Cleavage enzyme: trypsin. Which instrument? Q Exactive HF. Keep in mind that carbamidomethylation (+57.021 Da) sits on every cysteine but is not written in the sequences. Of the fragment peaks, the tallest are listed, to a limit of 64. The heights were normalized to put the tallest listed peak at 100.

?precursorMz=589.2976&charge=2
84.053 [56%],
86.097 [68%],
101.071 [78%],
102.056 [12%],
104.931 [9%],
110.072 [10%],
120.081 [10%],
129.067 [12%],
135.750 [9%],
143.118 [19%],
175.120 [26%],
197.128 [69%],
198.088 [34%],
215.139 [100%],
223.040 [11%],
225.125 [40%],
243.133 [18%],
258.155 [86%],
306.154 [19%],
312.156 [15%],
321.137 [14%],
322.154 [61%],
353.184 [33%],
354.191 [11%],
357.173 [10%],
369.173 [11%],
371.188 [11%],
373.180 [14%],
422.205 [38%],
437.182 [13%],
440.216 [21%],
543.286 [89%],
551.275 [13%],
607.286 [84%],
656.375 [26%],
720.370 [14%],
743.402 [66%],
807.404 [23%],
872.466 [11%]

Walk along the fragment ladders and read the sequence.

The precursor ion at m/z 589.2976 carries charge 2+, so its neutral mass is 1176.581 Da.

y ladder, read from the C-terminal end, beginning with water plus a proton (19.018):
y1 175.120: +156.102 = R
y2 322.154: +147.034 = M(+15.99)
y3 437.182: +115.028 = D
y5 607.286: +170.104 = a gap consistent with A + V, or G + L/I
y6 720.370: +113.084 = L/I
y7 807.404: +87.034 = S
From the last y ion to the whole peptide (MH+): 370.18 = a gap, left open

b ions: N-terminus first, starting mass one proton (1.007):
b2 243.133: +242.126 = a gap consistent with E + L/I, or K + N
b3 371.188: +128.055 = Q

What the steps support is [242.126]QSL[170.104]DM(+15.99)R; they leave the rest open. I and L are not distinguished.

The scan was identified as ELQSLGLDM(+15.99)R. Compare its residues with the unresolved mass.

242.126 Da is EL, whose residues add up to 242.127.
170.104 Da is GL, whose residues add up to 170.106.
The peptide's calculated mass is 1176.581 Da.

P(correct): 0.99
Identified fragments:
215.14 a2
543.29 y5-CH4SO
258.16 y2-CH4SO
607.29 y5
101.07 imm Q
86.10 imm L/I
743.40 y7-CH4SO
322.15 y2
225.13 b2-H2O
353.18 b3-H2O
175.12 y1
656.38 y6-CH4SO
807.40 y7
440.22 b4-H2O
243.13 b2
373.18 y3-CH4SO
720.37 y6
437.18 y3
102.06 a1
371.19 b3